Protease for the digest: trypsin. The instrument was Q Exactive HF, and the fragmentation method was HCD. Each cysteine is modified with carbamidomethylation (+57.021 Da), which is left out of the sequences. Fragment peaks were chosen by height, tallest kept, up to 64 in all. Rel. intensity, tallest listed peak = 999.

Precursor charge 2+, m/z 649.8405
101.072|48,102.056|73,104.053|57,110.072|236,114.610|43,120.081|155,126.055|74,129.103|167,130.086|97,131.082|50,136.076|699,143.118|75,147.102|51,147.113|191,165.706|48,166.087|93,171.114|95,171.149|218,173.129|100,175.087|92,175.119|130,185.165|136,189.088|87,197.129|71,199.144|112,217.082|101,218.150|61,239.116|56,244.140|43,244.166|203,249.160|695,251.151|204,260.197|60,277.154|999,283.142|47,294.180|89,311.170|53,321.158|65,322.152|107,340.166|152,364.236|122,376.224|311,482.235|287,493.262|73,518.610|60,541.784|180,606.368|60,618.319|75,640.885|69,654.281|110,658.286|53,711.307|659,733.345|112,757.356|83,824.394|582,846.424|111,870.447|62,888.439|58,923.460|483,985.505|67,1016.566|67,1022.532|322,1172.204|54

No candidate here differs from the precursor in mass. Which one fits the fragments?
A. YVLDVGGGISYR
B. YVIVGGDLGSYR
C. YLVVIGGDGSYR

YLVVIGGDGSYR, option C.

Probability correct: 99%
Interpreted peaks:
| m/z | ion |
|---|---|
| 175.119 | y(1) |
| 482.235 | y(4) |
| 654.281 | y(6) |
| 711.307 | y(7) |
| 824.394 | y(8) |
| 923.460 | y(9) |
| 1022.532 | y(10) |
| 277.154 | b(2) |
| 376.224 | b(3) |
| 321.158 | y(2)-NH3 |
| 249.160 | a(2) |
| 143.118 | IG-CO internal |
| 171.114 | IG internal |
| 171.149 | VV-CO internal |
| 199.144 | VV internal |
| 136.076 | imm. Y |